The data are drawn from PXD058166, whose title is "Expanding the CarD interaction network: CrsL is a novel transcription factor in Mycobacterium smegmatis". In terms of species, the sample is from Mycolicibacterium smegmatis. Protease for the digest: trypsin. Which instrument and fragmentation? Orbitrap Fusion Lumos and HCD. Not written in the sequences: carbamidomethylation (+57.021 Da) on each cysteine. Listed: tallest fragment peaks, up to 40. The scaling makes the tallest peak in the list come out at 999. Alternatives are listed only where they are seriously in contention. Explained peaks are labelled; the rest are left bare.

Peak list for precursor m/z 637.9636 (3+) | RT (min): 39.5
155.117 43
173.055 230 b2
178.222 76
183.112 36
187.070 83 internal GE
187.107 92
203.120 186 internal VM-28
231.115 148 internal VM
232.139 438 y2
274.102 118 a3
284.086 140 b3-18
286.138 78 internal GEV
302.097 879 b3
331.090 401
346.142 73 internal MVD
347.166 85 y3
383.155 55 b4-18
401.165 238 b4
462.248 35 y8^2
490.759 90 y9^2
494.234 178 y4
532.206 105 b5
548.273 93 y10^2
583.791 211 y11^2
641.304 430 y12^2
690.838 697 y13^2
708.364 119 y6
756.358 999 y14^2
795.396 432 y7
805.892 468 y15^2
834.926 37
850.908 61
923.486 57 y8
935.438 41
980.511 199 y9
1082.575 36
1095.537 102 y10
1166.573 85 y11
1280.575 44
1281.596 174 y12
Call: DGEVMVDADGKSTLFDGR
Estimated probability: 0.99
Formula: C79H126N22O31S
Calculated mass: 1910.8680 Da
Share of listed intensity explained: 89%
Cleavages seen: 14 of 17
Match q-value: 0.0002
Species: Mycolicibacterium smegmatis
Measured neutral mass: 1910.869 Da
Residues the ladder does not order: D1-G2, T13-L14, G17-R18